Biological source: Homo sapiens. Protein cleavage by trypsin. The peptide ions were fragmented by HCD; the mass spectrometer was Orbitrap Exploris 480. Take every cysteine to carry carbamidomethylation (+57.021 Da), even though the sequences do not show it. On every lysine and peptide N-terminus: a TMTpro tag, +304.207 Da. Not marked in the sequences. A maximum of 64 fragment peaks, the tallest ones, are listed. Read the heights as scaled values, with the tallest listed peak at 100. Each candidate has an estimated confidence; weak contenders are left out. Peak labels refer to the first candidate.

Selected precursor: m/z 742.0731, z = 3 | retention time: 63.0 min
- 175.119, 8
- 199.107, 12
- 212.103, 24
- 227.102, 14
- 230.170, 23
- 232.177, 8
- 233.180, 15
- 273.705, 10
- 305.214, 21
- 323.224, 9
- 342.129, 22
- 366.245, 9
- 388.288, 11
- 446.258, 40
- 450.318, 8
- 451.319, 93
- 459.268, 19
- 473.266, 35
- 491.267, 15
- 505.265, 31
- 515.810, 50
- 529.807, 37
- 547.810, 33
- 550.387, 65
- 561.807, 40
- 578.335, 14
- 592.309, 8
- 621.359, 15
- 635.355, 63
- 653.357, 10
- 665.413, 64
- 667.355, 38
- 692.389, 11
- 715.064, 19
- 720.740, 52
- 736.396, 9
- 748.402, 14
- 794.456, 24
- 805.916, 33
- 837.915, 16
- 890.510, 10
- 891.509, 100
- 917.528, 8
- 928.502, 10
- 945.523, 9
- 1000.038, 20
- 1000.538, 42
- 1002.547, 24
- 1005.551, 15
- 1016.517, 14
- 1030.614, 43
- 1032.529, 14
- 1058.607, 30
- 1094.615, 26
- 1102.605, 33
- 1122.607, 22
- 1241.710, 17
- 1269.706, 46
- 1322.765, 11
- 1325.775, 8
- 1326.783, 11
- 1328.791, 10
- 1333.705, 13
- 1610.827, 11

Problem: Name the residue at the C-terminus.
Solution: Lysine (K).

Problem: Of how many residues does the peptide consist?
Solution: Number of residues: 13.

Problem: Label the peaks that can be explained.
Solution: 451.319 y1+, 550.387 y2+, 665.413 y3+, 794.456 y4+, 891.509 y5+, 446.258 y5++, 1005.551 y6+, 1102.605 y7+, 505.265 b5++, 1122.607 b6+, 561.807 b6++, 1333.705 b8+, 667.355 b8++, 837.915 b11++, 945.523 b5-CH4SO+, 1058.607 b6-CH4SO+, 1269.706 b8-CH4SO+, 1610.827 b11-CH4SO+, 1094.615 a6+, 720.740 parent-CH4SO+++, 736.396 parent-NH3+++, 342.129 PED internal, 305.214 whole tag

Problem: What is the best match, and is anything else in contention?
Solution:
- RLM[Oxidation]QCLPNPEDVK [0.99]

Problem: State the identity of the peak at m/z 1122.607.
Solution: For m/z 1122.607, the assignment is b6+: the first 6 residues (RLMQCL), charge 1+.